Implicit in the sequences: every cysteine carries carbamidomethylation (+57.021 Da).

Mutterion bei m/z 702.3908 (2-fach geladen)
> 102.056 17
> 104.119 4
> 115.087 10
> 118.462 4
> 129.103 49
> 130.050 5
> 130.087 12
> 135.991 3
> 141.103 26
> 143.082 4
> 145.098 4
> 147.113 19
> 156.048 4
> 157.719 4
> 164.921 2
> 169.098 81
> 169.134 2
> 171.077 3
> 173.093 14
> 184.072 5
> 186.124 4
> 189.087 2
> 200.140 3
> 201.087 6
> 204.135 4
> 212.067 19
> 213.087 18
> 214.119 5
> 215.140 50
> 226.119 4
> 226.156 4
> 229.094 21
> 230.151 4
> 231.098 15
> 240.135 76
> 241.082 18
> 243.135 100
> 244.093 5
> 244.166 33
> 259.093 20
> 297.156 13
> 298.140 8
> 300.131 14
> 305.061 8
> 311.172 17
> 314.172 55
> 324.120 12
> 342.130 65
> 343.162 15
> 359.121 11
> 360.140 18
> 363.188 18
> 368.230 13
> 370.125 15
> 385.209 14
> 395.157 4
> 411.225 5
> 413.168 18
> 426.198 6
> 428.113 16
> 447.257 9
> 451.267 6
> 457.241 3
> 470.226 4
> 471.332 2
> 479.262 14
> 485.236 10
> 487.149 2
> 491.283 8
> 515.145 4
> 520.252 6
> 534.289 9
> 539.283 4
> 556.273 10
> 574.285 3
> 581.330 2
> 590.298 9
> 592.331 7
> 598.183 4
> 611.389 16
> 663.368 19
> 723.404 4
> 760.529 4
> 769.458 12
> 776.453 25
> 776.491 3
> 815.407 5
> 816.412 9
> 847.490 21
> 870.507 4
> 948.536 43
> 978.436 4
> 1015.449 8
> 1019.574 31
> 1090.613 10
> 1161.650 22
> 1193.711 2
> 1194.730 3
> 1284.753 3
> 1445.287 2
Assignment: LEAAATALATKSEK
ID confidence: very strong, 99%
Other contenders: none
PTMs: none
Theoretical neutral mass: 1402.7668 Da
Matched intensity: 39%
Backbone bonds with an ion: 11 of 13
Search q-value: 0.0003
Stretches of unproven order: L1-E2, S12-E13
Ion assignments: 102.06 E immonium | 129.10 y1-H2O | 130.09 y1-NH3 | 147.11 y1 | 214.12 int. AAA | 215.14 a2 | 243.14 b2 | 314.17 b3 | 343.16 int. EAAA | 363.19 y3 | 385.21 b4 | 491.28 y4 | 539.28 b6-H2O | 581.33 y12++ | 592.33 y5 | 663.37 y6 | 723.40 b8-H2O | 776.45 y7 | 847.49 y8 | 948.54 y9 | 1019.57 y10 | 1090.61 y11 | 1161.65 y12

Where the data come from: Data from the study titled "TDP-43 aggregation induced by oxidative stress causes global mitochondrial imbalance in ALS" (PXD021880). The specimen is from Mus musculus. Protease used: trypsin. Run on Q Exactive HF. Fragment m/z values are singly charged equivalents where a charge could be assigned, and as recorded otherwise.